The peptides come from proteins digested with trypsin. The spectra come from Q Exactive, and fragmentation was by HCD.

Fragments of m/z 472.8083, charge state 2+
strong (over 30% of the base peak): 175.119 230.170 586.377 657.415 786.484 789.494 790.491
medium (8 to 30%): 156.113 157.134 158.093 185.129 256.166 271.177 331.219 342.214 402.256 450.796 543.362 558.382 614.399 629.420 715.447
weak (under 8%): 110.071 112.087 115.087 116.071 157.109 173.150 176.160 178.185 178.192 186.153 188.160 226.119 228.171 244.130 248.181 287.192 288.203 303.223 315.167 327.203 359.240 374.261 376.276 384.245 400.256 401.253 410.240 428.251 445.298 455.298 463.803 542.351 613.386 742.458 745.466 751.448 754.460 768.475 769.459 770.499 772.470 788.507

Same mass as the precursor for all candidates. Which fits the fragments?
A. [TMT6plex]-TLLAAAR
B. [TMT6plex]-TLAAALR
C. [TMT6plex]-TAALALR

Select C ([TMT6plex]-TAALALR). For the b and y ions, the match counts are 4 for A, 8 for B and 10 for C.

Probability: 0.85
Peaks accounted for:
  112.087 imm R-NH3
  157.109 y1-H2O
  157.134 int AL-CO
  158.093 y1-NH3
  175.119 y1
  185.129 int AL
  230.170 intact tag
  256.166 int AAL
  271.177 y2-NH3
  288.203 y2
  303.223 a1
  327.203 int AALA
  331.219 b1
  342.214 y3-NH3
  359.240 y3
  374.261 a2
  384.245 b2-H2O
  402.256 b2
  445.298 a3
  455.298 y4-NH3
  463.803 parent-H2O^2
  543.362 y5
  558.382 a4
  586.377 b4
  614.399 y6
  629.420 a5
  657.415 b5
  770.499 b6